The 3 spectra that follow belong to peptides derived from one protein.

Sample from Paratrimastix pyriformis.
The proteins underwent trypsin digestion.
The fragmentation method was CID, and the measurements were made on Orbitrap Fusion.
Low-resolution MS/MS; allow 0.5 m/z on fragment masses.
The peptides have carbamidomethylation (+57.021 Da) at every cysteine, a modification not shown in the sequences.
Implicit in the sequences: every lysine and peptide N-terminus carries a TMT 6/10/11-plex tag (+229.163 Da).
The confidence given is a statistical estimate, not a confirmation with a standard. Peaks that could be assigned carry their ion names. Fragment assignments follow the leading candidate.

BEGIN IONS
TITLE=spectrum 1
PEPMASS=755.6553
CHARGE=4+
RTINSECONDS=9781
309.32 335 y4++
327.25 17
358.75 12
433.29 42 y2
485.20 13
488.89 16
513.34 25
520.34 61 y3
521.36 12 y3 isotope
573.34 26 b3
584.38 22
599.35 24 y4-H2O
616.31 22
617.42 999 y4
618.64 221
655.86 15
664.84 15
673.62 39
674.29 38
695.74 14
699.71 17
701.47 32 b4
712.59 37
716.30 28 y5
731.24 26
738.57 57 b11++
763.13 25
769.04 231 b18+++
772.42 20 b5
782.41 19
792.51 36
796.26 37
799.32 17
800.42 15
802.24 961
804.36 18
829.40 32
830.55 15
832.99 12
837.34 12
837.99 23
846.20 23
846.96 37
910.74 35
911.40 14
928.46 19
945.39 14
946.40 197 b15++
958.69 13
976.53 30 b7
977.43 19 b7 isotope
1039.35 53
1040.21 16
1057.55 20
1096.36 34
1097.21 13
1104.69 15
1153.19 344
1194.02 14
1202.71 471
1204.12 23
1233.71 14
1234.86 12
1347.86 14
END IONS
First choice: MLVQAGFQELEESQAWNLVPSGK, 99%

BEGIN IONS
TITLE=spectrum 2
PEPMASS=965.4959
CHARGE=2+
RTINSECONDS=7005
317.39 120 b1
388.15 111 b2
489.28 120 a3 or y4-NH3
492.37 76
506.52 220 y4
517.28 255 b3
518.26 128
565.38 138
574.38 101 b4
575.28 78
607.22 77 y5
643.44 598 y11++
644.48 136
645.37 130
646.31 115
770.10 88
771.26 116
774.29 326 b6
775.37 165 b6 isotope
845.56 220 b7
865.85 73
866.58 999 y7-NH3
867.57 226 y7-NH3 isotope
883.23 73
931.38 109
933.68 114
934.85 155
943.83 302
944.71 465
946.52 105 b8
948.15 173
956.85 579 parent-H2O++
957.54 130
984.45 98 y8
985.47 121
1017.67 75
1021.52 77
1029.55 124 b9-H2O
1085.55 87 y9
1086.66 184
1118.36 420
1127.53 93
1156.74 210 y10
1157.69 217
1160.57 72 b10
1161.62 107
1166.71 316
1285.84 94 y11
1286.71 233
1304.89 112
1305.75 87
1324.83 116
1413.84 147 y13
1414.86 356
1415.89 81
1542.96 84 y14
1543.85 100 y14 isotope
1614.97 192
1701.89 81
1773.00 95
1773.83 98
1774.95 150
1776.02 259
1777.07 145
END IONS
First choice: SAEGAEATTLYTLMSR, 99%

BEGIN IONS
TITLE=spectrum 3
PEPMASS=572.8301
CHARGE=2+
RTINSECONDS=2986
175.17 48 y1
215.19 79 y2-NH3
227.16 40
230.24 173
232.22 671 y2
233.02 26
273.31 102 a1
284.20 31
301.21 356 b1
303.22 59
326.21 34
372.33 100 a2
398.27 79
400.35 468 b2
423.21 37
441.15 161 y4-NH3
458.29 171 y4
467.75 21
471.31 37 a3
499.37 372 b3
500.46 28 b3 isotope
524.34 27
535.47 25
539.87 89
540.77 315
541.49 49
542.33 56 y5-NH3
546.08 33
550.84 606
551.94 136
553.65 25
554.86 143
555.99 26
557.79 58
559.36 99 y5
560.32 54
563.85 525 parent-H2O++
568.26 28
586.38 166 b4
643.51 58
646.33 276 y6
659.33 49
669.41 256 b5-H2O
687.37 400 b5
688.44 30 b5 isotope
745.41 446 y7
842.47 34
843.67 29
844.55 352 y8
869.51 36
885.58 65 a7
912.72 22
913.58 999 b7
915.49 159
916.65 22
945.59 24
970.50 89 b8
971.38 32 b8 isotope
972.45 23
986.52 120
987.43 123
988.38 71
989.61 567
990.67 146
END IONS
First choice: AVVSTPEGR, 99%

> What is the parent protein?
aspartyl aminopeptidase (PAPYR_2883, A0ABQ8UV87).

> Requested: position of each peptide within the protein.
MLVQAGFQELEESQAWNLVPSGK (27-49), AVVSTPEGR (125-133), SAEGAEATTLYTLMSR (278-293).

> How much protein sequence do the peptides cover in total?
48 of 445 residues covered (11%).